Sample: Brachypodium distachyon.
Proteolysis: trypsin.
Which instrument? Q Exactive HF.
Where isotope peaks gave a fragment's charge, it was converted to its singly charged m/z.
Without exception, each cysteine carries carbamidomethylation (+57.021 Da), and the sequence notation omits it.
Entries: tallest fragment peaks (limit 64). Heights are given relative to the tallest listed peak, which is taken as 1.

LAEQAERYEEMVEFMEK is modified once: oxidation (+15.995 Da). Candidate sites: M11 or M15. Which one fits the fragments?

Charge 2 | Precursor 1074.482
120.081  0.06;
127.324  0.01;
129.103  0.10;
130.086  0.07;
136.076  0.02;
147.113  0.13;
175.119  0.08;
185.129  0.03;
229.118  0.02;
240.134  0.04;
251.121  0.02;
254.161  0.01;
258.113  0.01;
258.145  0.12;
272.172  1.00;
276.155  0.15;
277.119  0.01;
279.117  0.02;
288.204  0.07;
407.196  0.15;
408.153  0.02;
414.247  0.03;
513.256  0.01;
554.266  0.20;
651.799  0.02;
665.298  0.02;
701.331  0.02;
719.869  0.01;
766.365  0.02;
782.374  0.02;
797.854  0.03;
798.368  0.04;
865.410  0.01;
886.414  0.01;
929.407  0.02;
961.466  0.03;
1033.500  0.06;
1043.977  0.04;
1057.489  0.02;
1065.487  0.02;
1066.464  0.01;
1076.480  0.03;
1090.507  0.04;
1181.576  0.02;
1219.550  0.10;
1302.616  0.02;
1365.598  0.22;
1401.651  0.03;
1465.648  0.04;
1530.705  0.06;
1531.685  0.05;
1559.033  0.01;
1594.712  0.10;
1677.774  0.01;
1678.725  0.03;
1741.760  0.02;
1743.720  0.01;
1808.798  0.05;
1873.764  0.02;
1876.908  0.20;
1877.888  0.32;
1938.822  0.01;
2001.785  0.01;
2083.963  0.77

M11 carries the modification: LAEQAERYEEM[+15.9949]VEFMEK. The assignment to M11 agrees with y3 at 407.196, y4 at 554.266 and b13 at 1594.712, while the assignment to M15 does not.

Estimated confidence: almost certain
Annotated peaks: 147.113 y1 +K; 276.155 y2 +E; 407.196 y3 +M; 554.266 y4 +F; 782.374 y6 +VE; 929.407 y7 +M[+15.9949]; 185.129 b2 +LA; 961.466 b8; 1090.507 b9 +E; 1219.550 b10 +E; 1465.648 b12 +M[+15.9949]V; 1594.712 b13 +E; 797.854 b13++; 1741.760 b14 +F; 129.103 y1-H2O; 130.086 y1-NH3; 258.145 y2-H2O; 665.298 y5-H2O; 865.410 y7-CH4SO; 1530.705 b13-CH4SO; 1677.774 b14-CH4SO; 1065.487 parent-H2O++; 120.081 imm(F); 136.076 imm(Y)